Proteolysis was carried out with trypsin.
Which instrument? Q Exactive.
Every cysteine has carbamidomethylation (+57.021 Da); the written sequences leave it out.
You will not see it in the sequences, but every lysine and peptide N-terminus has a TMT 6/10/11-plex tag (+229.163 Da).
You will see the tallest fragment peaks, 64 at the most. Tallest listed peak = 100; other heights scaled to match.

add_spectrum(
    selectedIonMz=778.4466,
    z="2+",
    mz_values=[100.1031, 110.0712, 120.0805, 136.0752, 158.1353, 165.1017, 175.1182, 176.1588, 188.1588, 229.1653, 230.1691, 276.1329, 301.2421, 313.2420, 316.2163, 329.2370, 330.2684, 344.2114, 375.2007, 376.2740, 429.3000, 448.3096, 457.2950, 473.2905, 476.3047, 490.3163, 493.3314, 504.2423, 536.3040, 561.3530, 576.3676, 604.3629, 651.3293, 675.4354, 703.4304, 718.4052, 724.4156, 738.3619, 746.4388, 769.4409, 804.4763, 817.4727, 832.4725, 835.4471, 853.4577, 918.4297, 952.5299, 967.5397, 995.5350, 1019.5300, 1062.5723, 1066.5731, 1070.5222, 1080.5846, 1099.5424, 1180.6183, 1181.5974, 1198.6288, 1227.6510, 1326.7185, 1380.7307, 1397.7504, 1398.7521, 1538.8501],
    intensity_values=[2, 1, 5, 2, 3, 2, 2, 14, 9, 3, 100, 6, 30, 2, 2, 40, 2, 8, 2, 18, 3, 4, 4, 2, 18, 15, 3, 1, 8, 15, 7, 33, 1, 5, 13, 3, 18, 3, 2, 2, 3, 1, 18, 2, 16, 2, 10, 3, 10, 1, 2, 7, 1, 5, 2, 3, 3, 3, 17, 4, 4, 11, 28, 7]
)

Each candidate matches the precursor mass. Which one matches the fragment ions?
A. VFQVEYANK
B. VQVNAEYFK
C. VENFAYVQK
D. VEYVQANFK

A: VFQVEYANK. Matched b and y ion counts: 16 for A, 5 for B, 4 for C and 4 for D.

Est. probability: 0.99
Labelled peaks: 376.27 [y_1]; 490.32 [y_2]; 561.35 [y_3]; 724.42 [y_4]; 853.46 [y_5]; 952.53 [y_6]; 1080.58 [y_7]; 1227.65 [y_8]; 329.24 [b_1]; 476.30 [b_2]; 604.36 [b_3]; 703.43 [b_4]; 832.47 [b_5]; 995.54 [b_6]; 1066.57 [b_7]; 1180.62 [b_8]; 473.29 [y_2-NH3]; 835.45 [y_5-H2O]; 1062.57 [y_7-H2O]; 301.24 [a_1]; 448.31 [a_2]; 576.37 [a_3]; 675.44 [a_4]; 804.48 [a_5]; 967.54 [a_6]; 769.44 [prec-H2O++]; 276.13 [internal FQ]; 375.20 [internal FQV]; 504.24 [internal FQVE]; 120.08 [immonium F]; 136.08 [immonium Y]; 230.17 [intact tag]